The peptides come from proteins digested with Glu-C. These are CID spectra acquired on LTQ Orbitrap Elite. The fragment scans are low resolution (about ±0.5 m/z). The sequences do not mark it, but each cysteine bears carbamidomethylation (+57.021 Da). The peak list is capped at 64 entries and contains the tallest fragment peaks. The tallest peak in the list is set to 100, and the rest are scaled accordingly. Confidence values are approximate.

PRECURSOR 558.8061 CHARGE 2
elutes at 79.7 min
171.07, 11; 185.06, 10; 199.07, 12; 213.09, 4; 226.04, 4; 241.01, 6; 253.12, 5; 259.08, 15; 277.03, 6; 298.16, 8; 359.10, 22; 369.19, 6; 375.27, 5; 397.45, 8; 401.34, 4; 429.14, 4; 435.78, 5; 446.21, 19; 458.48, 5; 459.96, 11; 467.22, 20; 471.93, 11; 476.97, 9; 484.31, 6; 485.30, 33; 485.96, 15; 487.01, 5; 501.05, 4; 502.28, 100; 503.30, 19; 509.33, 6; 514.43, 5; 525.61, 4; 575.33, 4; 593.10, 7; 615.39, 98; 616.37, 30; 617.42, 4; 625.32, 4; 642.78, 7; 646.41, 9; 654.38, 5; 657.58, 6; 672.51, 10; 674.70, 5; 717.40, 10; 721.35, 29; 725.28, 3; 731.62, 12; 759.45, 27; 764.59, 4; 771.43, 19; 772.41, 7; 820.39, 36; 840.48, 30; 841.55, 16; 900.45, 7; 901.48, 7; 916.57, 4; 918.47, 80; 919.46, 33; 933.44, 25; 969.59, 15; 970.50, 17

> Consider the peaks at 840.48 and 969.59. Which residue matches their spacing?
Measured gap 129.11 versus residue mass 129.04: a match to glutamate (E).

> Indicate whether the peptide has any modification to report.
None.

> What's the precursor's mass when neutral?
1115.598 Da, which is the difference m/z − 1.00728 multiplied by 2.

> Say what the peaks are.
277.03 -> y2, 771.43 -> y6, 918.47 -> y7, 459.96 -> y7++, 509.33 -> y8++, 199.07 -> b2, 840.48 -> b7, 969.59 -> b8, 259.08 -> y2-H2O, 900.45 -> y7-H2O, 901.48 -> y7-NH3, 484.31 -> b4-H2O, 171.07 -> a2, 485.30 -> b8++ or b4-NH3, 502.28 -> y4 or b4, 615.39 -> y5 or b5, 772.41 -> y6 isotope, 841.55 -> b7 isotope, 919.46 -> y7 isotope

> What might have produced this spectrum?
VVFRLPQEE
Conf.: 99%